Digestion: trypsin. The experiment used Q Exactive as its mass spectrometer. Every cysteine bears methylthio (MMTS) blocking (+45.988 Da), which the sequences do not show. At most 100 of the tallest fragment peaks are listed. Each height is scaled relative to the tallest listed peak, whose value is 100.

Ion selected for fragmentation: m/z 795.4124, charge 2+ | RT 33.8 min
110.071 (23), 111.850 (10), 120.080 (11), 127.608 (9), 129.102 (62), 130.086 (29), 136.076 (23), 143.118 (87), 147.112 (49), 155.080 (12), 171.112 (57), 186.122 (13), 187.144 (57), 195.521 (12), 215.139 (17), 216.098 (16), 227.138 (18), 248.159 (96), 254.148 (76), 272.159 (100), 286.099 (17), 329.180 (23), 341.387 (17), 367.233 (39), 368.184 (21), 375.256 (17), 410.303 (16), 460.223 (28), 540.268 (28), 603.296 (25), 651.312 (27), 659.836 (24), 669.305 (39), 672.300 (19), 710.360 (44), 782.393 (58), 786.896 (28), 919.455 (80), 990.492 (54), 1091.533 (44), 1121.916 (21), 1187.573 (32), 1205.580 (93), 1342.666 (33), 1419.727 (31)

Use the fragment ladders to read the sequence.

Converting the precursor at m/z 795.4124 (2+) to neutral mass gives 1588.810 Da.

y fragments, read from the C-terminus, starting with one water and one proton (19.018):
y1 147.112: +128.094 = K
y2 248.159: +101.047 = T
y4 540.268: +292.109 = a gap that fits E + Y (order open)
y5 669.305: +129.037 = E
y6 782.393: +113.088 = L/I
y7 919.455: +137.062 = H
y8 990.492: +71.037 = A
y9 1091.533: +101.041 = T
y10 1205.580: +114.047 = N
y12 1419.727: +214.147 = a gap that fits L/I + T (order open)
From: last y ion; to: whole peptide (MH+); difference: 170.09 = a gap that fits A + V, or G + L/I (order open)

b series, read from the N-terminus, beginning at a proton (1.007):
b2 171.112: +170.105 = a gap that fits A + V, or G + L/I (order open)
b3 272.159: +101.047 = T
b 1342.666: +1070.507 = an unassigned stretch
Last b ion to whole peptide (MH+, less water): 229.14 = a gap that fits K + T (order open)

The complement of y 1205.580 lies 113.09 from b 272.159: L/I

These steps get as far as {170.105}TLNTAHLE{292.109}TK, leaving the gaps open. Mass does not tell L from I, so L stands for either.

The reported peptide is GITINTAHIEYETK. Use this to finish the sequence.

170.105: GI, 170.106 by calculation
292.109: YE, 292.106 by calculation
The peptide's calculated mass is 1588.810 Da.

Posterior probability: 99%
What each peak is: 110.071 [Imm-H], 129.102 [y1-H2O], 130.086 [y1-NH3], 136.076 [Imm-Y], 143.118 [a2], 147.112 [y1], 171.112 [b2], 187.144 [internal IT-CO], 215.139 [internal IT], 216.098 [internal NT], 248.159 [y2], 254.148 [b3-H2O], 272.159 [b3], 329.180 [internal TIN], 367.233 [b4-H2O], 460.223 [y7++], 540.268 [y4], 603.296 [y10++], 651.312 [y11-NH3++], 659.836 [y11++], 669.305 [y5], 710.360 [y12++], 782.393 [y6], 786.896 [prec-NH3++], 919.455 [y7], 990.492 [y8], 1091.533 [y9], 1187.573 [y10-H2O], 1205.580 [y10], 1342.666 [b12], 1419.727 [y12]